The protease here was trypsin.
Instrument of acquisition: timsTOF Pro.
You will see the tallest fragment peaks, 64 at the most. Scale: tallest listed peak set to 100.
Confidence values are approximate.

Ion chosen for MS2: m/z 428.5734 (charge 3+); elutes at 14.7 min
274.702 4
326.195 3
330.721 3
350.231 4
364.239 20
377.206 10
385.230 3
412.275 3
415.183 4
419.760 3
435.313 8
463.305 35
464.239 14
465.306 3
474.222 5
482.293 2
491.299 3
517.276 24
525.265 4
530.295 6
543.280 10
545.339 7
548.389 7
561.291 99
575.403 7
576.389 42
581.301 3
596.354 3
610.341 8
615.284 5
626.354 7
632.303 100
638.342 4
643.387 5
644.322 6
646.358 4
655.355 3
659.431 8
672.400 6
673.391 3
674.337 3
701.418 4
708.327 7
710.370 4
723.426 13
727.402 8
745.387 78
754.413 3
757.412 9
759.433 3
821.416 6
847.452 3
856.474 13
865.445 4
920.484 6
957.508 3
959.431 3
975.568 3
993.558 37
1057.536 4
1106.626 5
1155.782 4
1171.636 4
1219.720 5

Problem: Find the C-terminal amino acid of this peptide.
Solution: Lysine (K).

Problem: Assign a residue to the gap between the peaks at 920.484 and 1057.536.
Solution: The separation is 137.052, consistent with histidine (H) at residue mass 137.059.

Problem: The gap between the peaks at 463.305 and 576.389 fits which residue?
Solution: For a gap of 113.084, the match is leucine or isoleucine (L/I), with residue mass 113.084.

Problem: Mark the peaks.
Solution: 561.291: y5, 576.389: b5, 463.305: b4, 364.239: b3, 464.239: y4, 723.426: b6, 377.206: y3, 543.280: y5-H2O, 757.412: y7-CH4SO, 659.431: b6-CH4SO, 435.313: a4, 708.327: y6, 821.416: y7, 920.484: y8, 1106.626: y10-CH4SO, 415.183: internal-PSTE, 1057.536: y9

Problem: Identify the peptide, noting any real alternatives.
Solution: LLHVIM[Oxidation]PSTEK
Confidence: very high